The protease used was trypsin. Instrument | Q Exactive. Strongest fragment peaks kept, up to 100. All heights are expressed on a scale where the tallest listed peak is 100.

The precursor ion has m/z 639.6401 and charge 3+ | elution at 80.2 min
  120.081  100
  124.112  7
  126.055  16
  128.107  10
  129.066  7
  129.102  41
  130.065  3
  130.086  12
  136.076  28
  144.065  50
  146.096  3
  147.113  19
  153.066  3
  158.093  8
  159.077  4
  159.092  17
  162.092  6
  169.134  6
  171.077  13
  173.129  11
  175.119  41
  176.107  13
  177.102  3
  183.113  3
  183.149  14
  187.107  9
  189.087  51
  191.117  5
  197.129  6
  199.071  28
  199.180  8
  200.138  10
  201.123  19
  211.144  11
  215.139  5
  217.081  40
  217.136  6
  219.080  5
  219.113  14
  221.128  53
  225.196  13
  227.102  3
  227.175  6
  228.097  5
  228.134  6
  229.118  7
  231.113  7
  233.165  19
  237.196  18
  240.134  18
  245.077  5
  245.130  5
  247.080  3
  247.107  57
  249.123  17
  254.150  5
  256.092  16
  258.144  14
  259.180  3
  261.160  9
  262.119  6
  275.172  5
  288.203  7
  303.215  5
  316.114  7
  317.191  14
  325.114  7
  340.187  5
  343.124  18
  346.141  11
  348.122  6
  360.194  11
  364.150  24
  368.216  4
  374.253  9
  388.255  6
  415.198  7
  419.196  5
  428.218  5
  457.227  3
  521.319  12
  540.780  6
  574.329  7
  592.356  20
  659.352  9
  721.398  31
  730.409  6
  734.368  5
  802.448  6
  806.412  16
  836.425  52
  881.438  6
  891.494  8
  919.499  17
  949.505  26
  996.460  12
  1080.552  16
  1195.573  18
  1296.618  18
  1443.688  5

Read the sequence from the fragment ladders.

Precursor: m/z 639.6401; charge: 3+; neutral mass: 1915.898 Da.

From a start of water plus a proton (19.018), the y ions read from the C-terminal end:
y1 175.119: +156.101 = R
y2 303.215: +128.096 = K
y3 374.253: +71.038 = A
y4 521.319: +147.066 = F
y5 592.356: +71.037 = A
y6 721.398: +129.042 = E
y7 836.425: +115.027 = D
y8 949.505: +113.080 = L/I
y9 1080.552: +131.047 = M
y10 1195.573: +115.021 = D
y11 1296.618: +101.045 = T
y12 1443.688: +147.070 = F
Last y ion to whole peptide (MH+): 473.22 = an unread stretch

Together the steps give <473.22>FTDMLDEAFAKR, with each open stretch written as its mass. Any L could be I.

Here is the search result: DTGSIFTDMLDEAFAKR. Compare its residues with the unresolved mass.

DTGSI accounts for the 473.22 gap (calc. 473.212).
Peptide mass: 1915.899 Da (calculated).

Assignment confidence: almost certain, 99%
Labelled peaks: 120.081: imm. F, 158.093: y1-NH3, 175.119: y1, 189.087: a2, 199.071: b2-H2O, 217.081: b2, 240.134: internal GSI-H2O, 256.092: b3-H2O, 258.144: internal GSI, 261.160: y4 2+, 303.215: y2, 316.114: internal DEA, 343.124: b4-H2O, 346.141: internal FTD-H2O, 348.122: internal TDM, 364.150: internal FTD, 374.253: y3, 521.319: y4, 540.780: y9 2+, 592.356: y5, 721.398: y6, 836.425: y7, 949.505: y8, 1080.552: y9, 1195.573: y10, 1296.618: y11, 1443.688: y12